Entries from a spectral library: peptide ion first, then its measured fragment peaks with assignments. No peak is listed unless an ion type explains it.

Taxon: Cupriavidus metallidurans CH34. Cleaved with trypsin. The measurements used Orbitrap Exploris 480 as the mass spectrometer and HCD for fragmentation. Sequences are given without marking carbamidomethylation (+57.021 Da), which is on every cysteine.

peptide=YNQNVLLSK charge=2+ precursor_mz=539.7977
136.08 <1000> immonium Y
147.11 <339> y1
129.10 <310> y1-H2O
234.14 <217> y2
130.09 <165> y1-NH3
347.23 <149> y3
460.31 <104> y4
261.09 <83> b2-NH3
801.48 <78> y7
278.11 <76> b2
784.45 <68> y7-NH3
673.43 <63> y6
Probability correct: 99%

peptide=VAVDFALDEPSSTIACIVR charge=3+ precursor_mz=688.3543
618.34 <1000> y5
175.12 <567> y1
171.11 <438> b2
832.47 <431> y7
1103.59 <412> y10
1006.53 <379> y9
919.49 <336> y8
731.43 <319> y6
547.30 <307> y4
433.21 <294> internal AVDF
552.29 <242> y10++
300.15 <210> internal ALD
334.14 <195> internal DFA
373.19 <168> internal CIV
603.31 <152> b6
286.14 <144> internal AVD
Probability correct: 99%

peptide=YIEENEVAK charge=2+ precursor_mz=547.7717
136.08 <1000> immonium Y
249.16 <609> a2
818.39 <364> y7
244.09 <99> internal EN
502.18 <96> internal EENE
129.10 <91> y1-H2O
355.12 <85> internal EEN-H2O
218.15 <80> y2
317.22 <79> y3
689.35 <74> y6
800.38 <68> y7-H2O
931.47 <66> y8
277.15 <64> b2
147.11 <61> y1
373.13 <61> internal EEN
560.30 <58> y5
343.16 <48> internal NEV
130.09 <34> y1-NH3
215.14 <28> internal IE-CO
259.09 <19> internal EE
446.26 <19> y4
472.20 <18> internal ENEV
226.08 <17> internal EN-H2O
241.08 <16> internal EE-H2O
243.13 <15> internal IE
200.14 <13> y2-H2O
Probability correct: 99%

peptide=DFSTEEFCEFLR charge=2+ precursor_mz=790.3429
235.11 <1000> a2
175.12 <444> y1
1000.46 <374> y7
871.42 <359> y6
1129.49 <342> y8
1317.59 <317> y10
263.10 <253> b2
724.35 <252> y5
1230.54 <208> y9
564.32 <126> y4
332.12 <117> b3-H2O
435.27 <110> y3
288.20 <106> y2
547.28 <86> y4-NH3
350.13 <74> b3
Probability correct: 99%